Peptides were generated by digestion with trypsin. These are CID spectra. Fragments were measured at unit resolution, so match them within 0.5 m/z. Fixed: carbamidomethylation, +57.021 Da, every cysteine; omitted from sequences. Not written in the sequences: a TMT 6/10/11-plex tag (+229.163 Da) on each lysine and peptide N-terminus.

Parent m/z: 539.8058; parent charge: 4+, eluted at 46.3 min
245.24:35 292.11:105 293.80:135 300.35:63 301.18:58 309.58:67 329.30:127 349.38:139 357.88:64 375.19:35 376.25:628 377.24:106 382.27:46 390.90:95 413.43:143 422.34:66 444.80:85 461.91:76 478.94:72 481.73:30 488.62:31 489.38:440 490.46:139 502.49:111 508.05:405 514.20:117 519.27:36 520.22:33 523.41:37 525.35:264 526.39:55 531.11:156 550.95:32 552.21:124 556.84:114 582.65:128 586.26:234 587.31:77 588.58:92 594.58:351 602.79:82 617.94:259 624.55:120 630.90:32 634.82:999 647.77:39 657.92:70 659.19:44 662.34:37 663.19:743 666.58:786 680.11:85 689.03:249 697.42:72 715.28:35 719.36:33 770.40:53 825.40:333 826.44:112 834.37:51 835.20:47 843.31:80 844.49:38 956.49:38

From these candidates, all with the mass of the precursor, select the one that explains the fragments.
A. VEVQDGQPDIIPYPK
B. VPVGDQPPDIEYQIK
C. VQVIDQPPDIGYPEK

Pick B, VPVGDQPPDIEYQIK.

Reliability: 99%
Annotated peaks:
  245.24 y2++
  329.30 b1
  349.38 b5++
  376.25 y1
  377.24 y1 iso1
  390.90 y4++
  413.43 b6++
  461.91 b7++
  489.38 y2
  490.46 y2 iso1
  525.35 b3
  526.39 b3 iso1
  617.94 y8++
  624.55 b10++
  666.58 y9++
  680.11 b11-H2O++
  689.03 b11++
  697.42 b5
  770.40 b12++
  825.40 b6 or b13-H2O++